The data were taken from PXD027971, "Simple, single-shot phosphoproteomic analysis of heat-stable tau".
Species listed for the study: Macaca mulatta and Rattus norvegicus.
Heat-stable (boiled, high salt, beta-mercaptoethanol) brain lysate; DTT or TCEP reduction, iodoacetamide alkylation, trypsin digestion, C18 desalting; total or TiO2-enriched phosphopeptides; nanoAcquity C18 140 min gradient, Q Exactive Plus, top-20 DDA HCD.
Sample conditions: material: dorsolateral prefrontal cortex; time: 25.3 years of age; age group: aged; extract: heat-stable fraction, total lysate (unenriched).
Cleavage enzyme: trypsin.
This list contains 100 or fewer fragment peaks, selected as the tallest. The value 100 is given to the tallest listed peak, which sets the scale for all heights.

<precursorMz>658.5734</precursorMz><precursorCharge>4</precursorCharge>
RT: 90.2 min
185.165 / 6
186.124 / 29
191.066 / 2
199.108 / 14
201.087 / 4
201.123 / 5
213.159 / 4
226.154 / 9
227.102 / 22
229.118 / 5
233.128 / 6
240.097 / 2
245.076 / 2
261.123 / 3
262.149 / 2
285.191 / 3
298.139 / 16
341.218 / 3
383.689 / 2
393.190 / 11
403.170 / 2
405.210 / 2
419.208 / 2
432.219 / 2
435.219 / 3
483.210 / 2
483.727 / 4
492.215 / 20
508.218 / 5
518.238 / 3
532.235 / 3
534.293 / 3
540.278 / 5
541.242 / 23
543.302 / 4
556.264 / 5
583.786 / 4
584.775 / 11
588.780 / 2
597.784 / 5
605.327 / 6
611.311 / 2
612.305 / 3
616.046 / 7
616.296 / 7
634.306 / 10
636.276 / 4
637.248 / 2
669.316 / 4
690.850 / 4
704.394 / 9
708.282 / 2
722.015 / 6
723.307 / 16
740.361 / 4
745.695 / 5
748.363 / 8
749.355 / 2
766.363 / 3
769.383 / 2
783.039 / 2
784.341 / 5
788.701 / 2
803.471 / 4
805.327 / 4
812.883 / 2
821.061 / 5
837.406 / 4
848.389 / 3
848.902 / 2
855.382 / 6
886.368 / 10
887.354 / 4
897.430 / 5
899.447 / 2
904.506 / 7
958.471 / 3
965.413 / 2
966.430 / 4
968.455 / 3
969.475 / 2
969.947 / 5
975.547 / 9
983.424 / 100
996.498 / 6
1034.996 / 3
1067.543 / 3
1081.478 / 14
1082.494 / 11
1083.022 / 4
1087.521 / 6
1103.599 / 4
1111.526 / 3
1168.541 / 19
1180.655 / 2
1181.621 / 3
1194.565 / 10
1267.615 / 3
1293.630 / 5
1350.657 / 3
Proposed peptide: AVPEAPKGGEAEDLVGKPYSQDMSR [0.99]
Elemental formula: C112H179N31O40S | Precursor error: -0.1 ppm | Precursor neutral mass: 2630.264 Da | Order taken from the database: A1-V2, P6-K7, G8-A11, S24-R25
Peak annotations:
* 185.165 = int. LV-CO
* 186.124 = int. KG
* 199.108 = int. PE-CO
* 201.087 = int. EA
* 201.123 = int. DL-CO
* 213.159 = int. LV
* 226.154 = int. PK
* 227.102 = int. PE
* 229.118 = int. DL
* 233.128 = int. PY-CO
* 245.076 = int. ED
* 261.123 = int. PY
* 262.149 = y(2)
* 285.191 = int. VGK
* 298.139 = int. PEA
* 393.190 = y(3)
* 483.210 = y(8)-H2O++
* 492.215 = y(8)++
* 508.218 = y(4)
* 540.278 = int. PKGGEA
* 556.264 = y(9)++
* 584.775 = y(10)++
* 616.046 = y(23)++++
* 616.296 = y(23)++++ isotope
* 634.306 = y(11)++
* 636.276 = y(5)
* 690.850 = y(12)++
* 722.015 = y(20)+++
* 723.307 = y(6)
* 745.695 = y(21)+++
* 748.363 = y(13)++
* 788.701 = y(22)+++
* 812.883 = y(14)++
* 821.061 = y(23)+++
* 886.368 = y(7)
* 965.413 = y(8)-H2O
* 969.947 = y(18)++
* 983.424 = y(8)
* 1111.526 = y(9)
* 1168.541 = y(10)
* 1267.615 = y(11)